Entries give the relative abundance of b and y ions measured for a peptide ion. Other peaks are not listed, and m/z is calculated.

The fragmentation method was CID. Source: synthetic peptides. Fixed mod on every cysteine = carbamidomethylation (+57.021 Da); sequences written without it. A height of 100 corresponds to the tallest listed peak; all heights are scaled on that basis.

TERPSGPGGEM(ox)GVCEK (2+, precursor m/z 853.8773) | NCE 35
387.199:43 [b3+];
436.186:29 [y3+];
592.276:29 [y5+];
628.305:29 [b6+];
739.311:100 [y6+];
780.825:14 [b15++];
968.443:43 [b10+];
1115.479:29 [b11+];
1271.568:57 [b13+];
1320.556:29 [y13+];
1560.642:14 [b15+]

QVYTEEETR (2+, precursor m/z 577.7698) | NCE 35
175.119:3 [y1+];
228.134:17 [b2+];
276.167:46 [y2+];
382.675:8 [y6++];
391.198:8 [b3+];
405.209:43 [y3+];
464.206:86 [y7++];
492.245:3 [b4+];
534.252:86 [y4+];
621.288:3 [b5+];
663.294:84 [y5+];
750.330:2 [b6+];
764.342:84 [y6+];
879.373:4 [b7+];
927.405:100 [y7+];
980.421:1 [b8+];
1026.474:1 [y8+]

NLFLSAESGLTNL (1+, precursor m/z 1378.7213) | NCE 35
488.287:10 [b4+];
517.298:2 [y5+];
575.319:8 [b5+];
604.330:15 [y6+];
646.356:25 [b6+];
733.373:22 [y7+];
775.398:32 [b7+];
804.410:22 [y8+];
862.430:27 [b8+];
891.442:30 [y9+];
919.452:35 [b9+];
1004.526:32 [y10+];
1032.536:100 [b10+];
1133.584:38 [b11+];
1151.594:22 [y11+];
1247.627:27 [b12+];
1264.678:10 [y12+]

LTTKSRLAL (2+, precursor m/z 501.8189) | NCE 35
203.139:4 [y2+];
215.139:10 [b2+];
316.187:49 [b3+];
344.229:31 [y6++];
394.753:100 [y7++];
400.753:16 [b7++];
436.272:100 [b8++];
444.282:4 [b4+];
445.277:71 [y8++];
472.324:6 [y4+];
559.356:57 [y5+];
687.451:31 [y6+];
788.499:45 [y7+];
800.499:4 [b7+];
871.536:8 [b8+]

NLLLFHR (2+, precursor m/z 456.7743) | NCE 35
175.119:12 [y1+];
228.134:28 [b2+];
286.669:1 [y4++];
312.178:12 [y2+];
341.218:58 [b3+];
343.211:22 [y5++];
399.753:9 [y6++];
572.330:87 [y4+];
601.371:4 [b5+];
685.414:100 [y5+];
738.430:8 [b6+]

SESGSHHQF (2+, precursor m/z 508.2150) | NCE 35
166.086:8 [y1+];
217.082:23 [b2+];
294.145:8 [y2+];
304.114:5 [b3+];
356.662:8 [y6++];
361.135:10 [b4+];
400.178:81 [y7++];
425.676:100 [b8++];
431.204:10 [y3+];
448.167:3 [b5+];
464.699:7 [y8++];
568.263:10 [y4+];
585.226:5 [b6+];
655.295:3 [y5+];
712.316:14 [y6+];
722.285:25 [b7+];
799.348:41 [y7+];
850.344:7 [b8+]

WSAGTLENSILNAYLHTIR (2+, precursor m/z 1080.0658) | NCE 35
389.251:15 [y3+];
526.310:40 [y4+];
616.309:3 [b6+];
639.394:39 [y5+];
650.872:2 [y11++];
707.894:4 [y12++];
745.352:4 [b7+];
772.415:4 [y13++];
802.457:58 [y6+];
828.957:6 [y14++];
859.394:5 [b8+];
873.494:41 [y7+];
879.481:8 [y15++];
907.992:28 [y16++];
943.510:52 [y17++];
946.427:4 [b9+];
987.537:94 [y8+];
993.010:4 [b18++];
1059.510:5 [b10+];
1100.621:100 [y9+];
1172.595:5 [b11+];
1213.705:36 [y10+];
1286.638:5 [b12+];
1300.737:42 [y11+];
1357.675:8 [b13+];
1414.780:60 [y12+];
1520.738:3 [b14+];
1543.823:40 [y13+];
1633.822:4 [b15+];
1656.907:14 [y14+];
1757.954:2 [y15+];
1770.881:14 [b16+];
1814.976:2 [y16+];
1871.929:4 [b17+];
1886.013:1 [y17+];
1985.013:8 [b18+]

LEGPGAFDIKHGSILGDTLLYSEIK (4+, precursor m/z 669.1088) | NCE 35
243.134:6 [b2+];
260.197:4 [y2+];
300.155:1 [b3+];
320.171:3 [y5++];
376.713:13 [y6++];
389.239:3 [y3+];
433.255:5 [y7++];
474.917:2 [b14+++];
476.271:22 [y4+];
483.779:1 [y8++];
512.612:1 [b15+++];
525.267:2 [b6+];
531.619:3 [b16+++];
541.292:2 [y9++];
569.803:4 [y10++];
583.304:3 [b11++];
591.996:2 [y16+++];
603.644:37 [b18+++];
611.814:4 [b12++];
626.345:20 [y11++];
629.691:7 [y17+++];
639.335:97 [y5+];
641.339:57 [b19+++];
655.330:8 [b13++];
679.033:8 [b20+++];
711.872:3 [b14++];
726.403:2 [y13++];
733.388:12 [b21+++];
740.735:2 [y20+++];
752.419:78 [y6+];
754.914:12 [y14++];
759.742:2 [y21+++];
762.399:14 [b22+++];
768.414:4 [b15++];
787.362:4 [b8+];
792.093:3 [y22+++];
796.925:5 [b16++];
805.413:28 [b23+++];
811.100:32 [y23+++];
823.443:1 [y15++];
843.107:18 [b24+++];
854.439:10 [b17++];
865.503:8 [y7+];
904.963:70 [b18++];
944.033:2 [y17++];
961.505:100 [b19++];
966.551:2 [y8+];
1018.047:21 [b20++];
1028.541:1 [b10+];
1099.578:2 [b21++];
1138.599:2 [y10+];
1139.110:1 [y21++];
1207.616:5 [b23++]